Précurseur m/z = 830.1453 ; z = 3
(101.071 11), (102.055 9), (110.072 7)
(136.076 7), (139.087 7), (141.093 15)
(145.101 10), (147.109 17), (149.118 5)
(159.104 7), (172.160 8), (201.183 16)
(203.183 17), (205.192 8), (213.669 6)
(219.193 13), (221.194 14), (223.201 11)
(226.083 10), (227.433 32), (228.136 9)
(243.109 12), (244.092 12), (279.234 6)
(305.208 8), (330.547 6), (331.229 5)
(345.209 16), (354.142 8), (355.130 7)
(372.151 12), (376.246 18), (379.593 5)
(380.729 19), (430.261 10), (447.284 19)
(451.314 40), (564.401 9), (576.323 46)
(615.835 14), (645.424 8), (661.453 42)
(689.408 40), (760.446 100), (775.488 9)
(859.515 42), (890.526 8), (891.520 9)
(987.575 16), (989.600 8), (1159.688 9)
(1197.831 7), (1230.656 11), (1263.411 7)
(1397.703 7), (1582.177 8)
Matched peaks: {"760.446": "b5", "576.323": "b3", "859.515": "b6", "661.453": "y3", "451.314": "y1", "689.408": "b4", "447.284": "b2", "376.246": "b1", "987.575": "b7", "243.109": "QN internal", "244.092": "NE internal", "372.151": "QNE internal", "101.071": "imm Q", "1230.656": "b9", "891.520": "y14-H2O^2", "564.401": "y2", "102.055": "imm E", "775.488": "y4", "1159.688": "y8", "354.142": "QNE-H2O internal", "890.526": "y5", "989.600": "y6", "331.229": "y3^2"}
Rank 1: [iTRAQ8plex]-AAELAVQNEVGLVDNPLK[iTRAQ8plex] (prob. 99%)
Mods: an iTRAQ 8-plex tag on the N-terminus and an iTRAQ 8-plex tag on K18 | Molecular formula: C96[13C]14H186N28[15N]2O34 | Monoisotopic mass: 2487.4158 Da | Share of listed intensity explained: 59% | Bond coverage: 15 of 17 | From protein: DnaJ homolog subfamily C member 17 (DNAJC17, A0A8C2SCJ9) | Location: 226-243 | Measured neutral mass: 2487.414 Da

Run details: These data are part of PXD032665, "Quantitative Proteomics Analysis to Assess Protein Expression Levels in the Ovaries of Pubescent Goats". In terms of species, the sample is from Capra hircus. Sample conditions: strain: Anhui white goat; material: ovary; itraq mix: prepubertal and pubertal ovaries. The peptides come from proteins digested with trypsin. MS used: Q Exactive HF.